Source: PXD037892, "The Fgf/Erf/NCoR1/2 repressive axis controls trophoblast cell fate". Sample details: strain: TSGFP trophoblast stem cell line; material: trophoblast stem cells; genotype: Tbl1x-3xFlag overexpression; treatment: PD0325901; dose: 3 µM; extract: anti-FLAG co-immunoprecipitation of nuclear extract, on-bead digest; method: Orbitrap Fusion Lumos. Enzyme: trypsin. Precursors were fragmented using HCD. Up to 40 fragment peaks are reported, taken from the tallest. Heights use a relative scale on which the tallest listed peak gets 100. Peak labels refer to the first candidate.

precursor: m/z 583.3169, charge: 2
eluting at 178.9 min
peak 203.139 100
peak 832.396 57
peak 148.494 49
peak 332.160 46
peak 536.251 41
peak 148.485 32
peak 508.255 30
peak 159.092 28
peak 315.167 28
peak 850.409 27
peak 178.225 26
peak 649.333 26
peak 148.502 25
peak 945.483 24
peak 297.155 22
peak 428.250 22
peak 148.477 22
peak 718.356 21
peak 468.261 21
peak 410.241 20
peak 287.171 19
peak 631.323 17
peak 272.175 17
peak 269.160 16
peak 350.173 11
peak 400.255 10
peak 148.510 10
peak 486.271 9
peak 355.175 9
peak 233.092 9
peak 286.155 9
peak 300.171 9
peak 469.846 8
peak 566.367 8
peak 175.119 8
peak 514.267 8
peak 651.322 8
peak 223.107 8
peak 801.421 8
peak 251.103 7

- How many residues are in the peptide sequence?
  11 residues in total.

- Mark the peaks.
  W immonium (159.092); y2 (203.139); a2 (223.107); b2-H2O (233.092); b2 (251.103); internal-WI-CO (272.175); internal-VW (286.155); internal-WI (300.171); internal-IGGS (315.167); b3-H2O (332.160); b3 (350.173); internal-SVWI (486.271); a4 (508.255); b4 (536.251); b5-H2O (631.323); b5 (649.333); b8-H2O (832.396); b8 (850.409); b9-H2O (945.483)

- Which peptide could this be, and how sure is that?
  YSVWIGGSILA
Match probability: 99%

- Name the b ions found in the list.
  b2, b3, b4, b5 and b8.

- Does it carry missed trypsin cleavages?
  None were missed.